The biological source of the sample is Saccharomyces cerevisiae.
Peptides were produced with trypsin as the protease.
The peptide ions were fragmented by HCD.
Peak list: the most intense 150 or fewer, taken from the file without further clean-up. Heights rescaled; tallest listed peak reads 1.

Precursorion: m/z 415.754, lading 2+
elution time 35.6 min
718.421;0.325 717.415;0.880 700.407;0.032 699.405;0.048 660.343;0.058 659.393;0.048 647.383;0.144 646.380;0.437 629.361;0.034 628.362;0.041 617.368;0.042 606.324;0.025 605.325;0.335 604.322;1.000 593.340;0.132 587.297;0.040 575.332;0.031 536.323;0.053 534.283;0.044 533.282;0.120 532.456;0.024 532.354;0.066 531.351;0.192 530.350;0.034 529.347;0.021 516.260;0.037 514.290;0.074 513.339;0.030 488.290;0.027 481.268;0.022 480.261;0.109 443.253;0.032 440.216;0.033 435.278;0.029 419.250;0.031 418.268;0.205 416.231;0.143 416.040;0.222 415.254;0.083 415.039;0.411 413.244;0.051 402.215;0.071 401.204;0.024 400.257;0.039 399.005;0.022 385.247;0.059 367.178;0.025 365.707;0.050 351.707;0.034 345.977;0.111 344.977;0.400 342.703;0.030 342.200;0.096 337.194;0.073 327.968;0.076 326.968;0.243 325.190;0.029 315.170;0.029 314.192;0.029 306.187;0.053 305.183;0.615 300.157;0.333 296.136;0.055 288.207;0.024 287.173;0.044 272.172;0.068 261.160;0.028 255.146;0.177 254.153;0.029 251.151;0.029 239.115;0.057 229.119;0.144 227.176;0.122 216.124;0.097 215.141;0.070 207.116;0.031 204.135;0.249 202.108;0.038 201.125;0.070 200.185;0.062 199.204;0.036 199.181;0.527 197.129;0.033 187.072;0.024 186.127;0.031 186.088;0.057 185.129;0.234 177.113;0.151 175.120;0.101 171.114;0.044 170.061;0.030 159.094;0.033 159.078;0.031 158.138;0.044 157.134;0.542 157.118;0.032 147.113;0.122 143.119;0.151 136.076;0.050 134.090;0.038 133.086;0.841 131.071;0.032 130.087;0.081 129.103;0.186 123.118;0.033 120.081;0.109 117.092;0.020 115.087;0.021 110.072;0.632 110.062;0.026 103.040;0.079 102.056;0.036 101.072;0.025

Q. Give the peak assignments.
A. {"147.113": "y(1)+ +K", "204.135": "y(2)+ +G", "305.183": "y(3)+ +T", "418.268": "y(4)+ +L", "531.351": "y(5)+ +L", "646.380": "y(6)+ +D", "717.415": "y(7)+ +A", "185.129": "b(2)+ +IA", "300.157": "b(3)+ +D", "413.244": "b(4)+ +L", "129.103": "y(1)-H2O+", "130.087": "y(1)-NH3+", "287.173": "y(3)-H2O+", "400.257": "y(4)-H2O+", "201.125": "y(4)-NH3++", "513.339": "y(5)-H2O+", "628.362": "y(6)-H2O+", "699.405": "y(7)-H2O+", "157.134": "a(2)+", "385.247": "a(4)+", "443.253": "internal-DLLT", "158.138": "a(2)+ 13C", "306.187": "y(3)+ 13C", "532.354": "y(5)+ 13C", "629.361": "y(6)-H2O+ 13C", "647.383": "y(6)+ 13C", "700.407": "y(7)-H2O+ 13C", "718.421": "y(7)+ 13C"}

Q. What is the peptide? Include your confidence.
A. IADLLTGK, 99%